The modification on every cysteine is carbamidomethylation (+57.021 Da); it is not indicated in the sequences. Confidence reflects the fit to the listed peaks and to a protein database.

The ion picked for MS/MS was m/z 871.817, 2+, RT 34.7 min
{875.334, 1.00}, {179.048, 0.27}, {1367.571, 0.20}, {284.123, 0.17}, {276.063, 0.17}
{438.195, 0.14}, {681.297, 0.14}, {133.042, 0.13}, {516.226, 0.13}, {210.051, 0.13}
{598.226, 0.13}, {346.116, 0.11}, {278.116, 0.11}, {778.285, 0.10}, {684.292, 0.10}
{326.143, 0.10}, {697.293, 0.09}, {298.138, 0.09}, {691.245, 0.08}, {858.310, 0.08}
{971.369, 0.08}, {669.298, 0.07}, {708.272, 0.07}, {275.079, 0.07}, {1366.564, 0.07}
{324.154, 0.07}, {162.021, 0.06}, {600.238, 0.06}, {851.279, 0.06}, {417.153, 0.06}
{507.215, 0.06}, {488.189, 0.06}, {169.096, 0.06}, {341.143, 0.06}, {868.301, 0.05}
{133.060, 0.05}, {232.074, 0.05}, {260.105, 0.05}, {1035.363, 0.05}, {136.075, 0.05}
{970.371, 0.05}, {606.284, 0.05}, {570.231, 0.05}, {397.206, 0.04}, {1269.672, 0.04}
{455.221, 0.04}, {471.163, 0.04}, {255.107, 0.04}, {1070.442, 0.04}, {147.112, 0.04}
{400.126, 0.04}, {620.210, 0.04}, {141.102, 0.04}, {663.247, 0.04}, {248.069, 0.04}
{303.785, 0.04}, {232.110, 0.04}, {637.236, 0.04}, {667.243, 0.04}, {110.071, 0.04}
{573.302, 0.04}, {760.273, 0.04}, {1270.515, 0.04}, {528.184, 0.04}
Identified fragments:
875.33	y7
179.05	y1
438.20	int. PPEN
133.04	imm(C(cam))
598.23	int. PPENC
346.12	b3
278.12	y2
778.29	y6
697.29	int. PPENCV
691.25	b7-NH3
858.31	y7-NH3
708.27	b7
275.08	int. NC
324.15	int. PPE
600.24	int. PENCV
851.28	b8-NH3
417.15	b4
488.19	b5
341.14	int. PEN
868.30	b8
232.07	int. CA
260.11	y2-H2O
1035.36	y8
136.08	imm(Y)
471.16	b5-NH3
400.13	b4-NH3
760.27	y6-H2O
528.18	b6-NH3
Shortlist:
* ANCAAGYCPPENCVC (0.98)
Mods: only the fixed ones
Theoretical neutral mass: 1741.6317 Da
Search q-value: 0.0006
Protein: Acidic mammalian chitinase-like (LOC116305530, A0A6P8IZG9)
Neutral mass: 1741.619 Da
Cleavage: one end was not made by the enzyme
Residues the ladder does not order: A1-C3, G6-Y7, P10-C13

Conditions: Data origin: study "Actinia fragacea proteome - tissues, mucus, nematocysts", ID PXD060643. Species sampled: Actinia fragacea. Sample conditions: extract: SDT buffer protein extract, trypsin digest. Peptides were produced with trypsin as the protease. Setup: Q Exactive HF, HCD.